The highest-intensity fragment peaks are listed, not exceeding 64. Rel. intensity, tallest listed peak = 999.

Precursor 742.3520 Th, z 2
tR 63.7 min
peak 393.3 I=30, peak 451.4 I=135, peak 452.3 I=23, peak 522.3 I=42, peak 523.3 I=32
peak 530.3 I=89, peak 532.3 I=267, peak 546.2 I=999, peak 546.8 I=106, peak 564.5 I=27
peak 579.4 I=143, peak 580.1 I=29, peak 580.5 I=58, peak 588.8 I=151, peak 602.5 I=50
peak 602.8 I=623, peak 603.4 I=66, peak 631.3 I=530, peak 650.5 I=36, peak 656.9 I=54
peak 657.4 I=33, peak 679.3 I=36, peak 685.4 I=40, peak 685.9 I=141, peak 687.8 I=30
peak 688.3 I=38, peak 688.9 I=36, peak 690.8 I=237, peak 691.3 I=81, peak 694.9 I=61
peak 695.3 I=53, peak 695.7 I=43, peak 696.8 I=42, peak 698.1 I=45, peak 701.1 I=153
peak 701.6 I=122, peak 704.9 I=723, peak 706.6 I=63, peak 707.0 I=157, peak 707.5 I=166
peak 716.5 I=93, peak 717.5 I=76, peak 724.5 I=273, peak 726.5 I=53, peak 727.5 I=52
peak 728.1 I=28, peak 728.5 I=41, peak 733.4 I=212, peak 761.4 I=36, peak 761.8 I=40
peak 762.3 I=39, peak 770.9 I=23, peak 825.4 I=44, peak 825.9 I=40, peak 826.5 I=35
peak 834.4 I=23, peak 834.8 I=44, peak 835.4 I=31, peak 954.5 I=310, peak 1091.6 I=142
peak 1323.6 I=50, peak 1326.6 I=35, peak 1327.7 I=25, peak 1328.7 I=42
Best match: (+304.21)-C(+57.02)VC(+57.02)TEHIGFG (very strong, 99%)
Mods: a TMTpro tag on the N-terminus, carbamidomethylation on C1 and carbamidomethylation on C3 | Chemical formula: C57[13C]7H99N15[15N]2O19S2 | Calculated monoisotopic mass: 1482.6920 Da | Source protein: Uncharacterized protein (KY5_4970, A0A291QEJ6) | Protein positions: 727-736 | Taxon: Streptomyces formicae
Peak annotations:
393.3	y4
530.3	y5 +H
564.5	b2 +(+304.21)-C(+57.02)V
724.5	b3 +C(+57.02)
825.4	b4 +T
954.5	b5 +E
1091.6	b6 +H
602.8	b7^2 +I
631.3	b8^2 +G
704.9	b9^2 +F
546.2	b6^2 or b2-H2O
733.4	prec-H2O^2

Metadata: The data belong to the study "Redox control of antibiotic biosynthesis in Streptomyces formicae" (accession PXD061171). Organism: Streptomyces formicae. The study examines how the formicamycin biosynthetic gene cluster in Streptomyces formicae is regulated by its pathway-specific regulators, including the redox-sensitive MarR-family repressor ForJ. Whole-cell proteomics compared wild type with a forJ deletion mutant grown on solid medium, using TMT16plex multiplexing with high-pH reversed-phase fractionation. Recorded for this sample: material: whole-cell biomass; medium: SFM agar; time: 5 days growth. enzyme=trypsin. Spectra were recorded on Orbitrap Eclipse using CID fragmentation. Fragment tolerance: 0.5 m/z.